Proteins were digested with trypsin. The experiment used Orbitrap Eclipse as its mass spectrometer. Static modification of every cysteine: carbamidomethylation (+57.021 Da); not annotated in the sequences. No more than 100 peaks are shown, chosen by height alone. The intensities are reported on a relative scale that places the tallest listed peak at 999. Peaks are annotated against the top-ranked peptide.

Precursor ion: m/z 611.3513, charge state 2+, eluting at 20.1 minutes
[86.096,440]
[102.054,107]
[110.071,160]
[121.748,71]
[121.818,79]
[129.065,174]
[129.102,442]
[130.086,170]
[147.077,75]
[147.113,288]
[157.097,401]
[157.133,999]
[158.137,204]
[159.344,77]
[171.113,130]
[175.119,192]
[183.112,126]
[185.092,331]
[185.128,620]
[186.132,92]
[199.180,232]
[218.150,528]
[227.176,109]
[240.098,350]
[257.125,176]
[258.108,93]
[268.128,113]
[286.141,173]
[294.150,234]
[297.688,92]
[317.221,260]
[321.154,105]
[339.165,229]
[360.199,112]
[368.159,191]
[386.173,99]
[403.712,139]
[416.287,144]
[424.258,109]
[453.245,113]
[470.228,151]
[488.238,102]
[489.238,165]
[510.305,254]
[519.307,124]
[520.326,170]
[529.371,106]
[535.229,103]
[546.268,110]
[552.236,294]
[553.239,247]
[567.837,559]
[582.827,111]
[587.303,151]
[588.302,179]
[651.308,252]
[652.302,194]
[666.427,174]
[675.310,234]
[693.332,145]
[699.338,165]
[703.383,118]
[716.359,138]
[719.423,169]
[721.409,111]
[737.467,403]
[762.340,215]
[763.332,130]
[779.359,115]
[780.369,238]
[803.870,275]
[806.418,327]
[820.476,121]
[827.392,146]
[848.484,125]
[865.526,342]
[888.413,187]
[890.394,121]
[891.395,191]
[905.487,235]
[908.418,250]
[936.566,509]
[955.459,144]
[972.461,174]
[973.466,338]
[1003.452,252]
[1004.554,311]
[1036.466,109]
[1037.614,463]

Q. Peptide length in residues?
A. Its length is 12 residues.

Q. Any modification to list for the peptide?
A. Negative.

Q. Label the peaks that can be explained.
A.
y1 +K	147.113
y2 +A	218.150
y3 +V	317.221
y4 +V	416.287
y5 +L	529.371
y6 +H	666.427
y7 +A	737.467
y8 +Q	865.526
y9 +A	936.566
y10 +T	1037.614
y10²⁺	519.307
y11²⁺ +P	567.837
b2 +SP	185.092
b3 +T	286.141
b7	693.332
b8 +L	806.418
b8²⁺	403.712
b9 +V	905.487
b9²⁺	453.245
b10 +V	1004.554
y1-H2O	129.102
y1-NH3	130.086
y10-H2O²⁺	510.305
b3-H2O	268.128
b4-H2O	339.165
a2	157.097
int(VA)	171.113
Imm-L/I	86.096
Imm-H	110.071

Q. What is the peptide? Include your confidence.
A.
  SPTAQAHLVVAK: 0.99

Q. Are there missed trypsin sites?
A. Zero.

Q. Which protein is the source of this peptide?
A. protein disulfide-isomerase (TGME49_238040, S8GGD3), residues 886 to 897.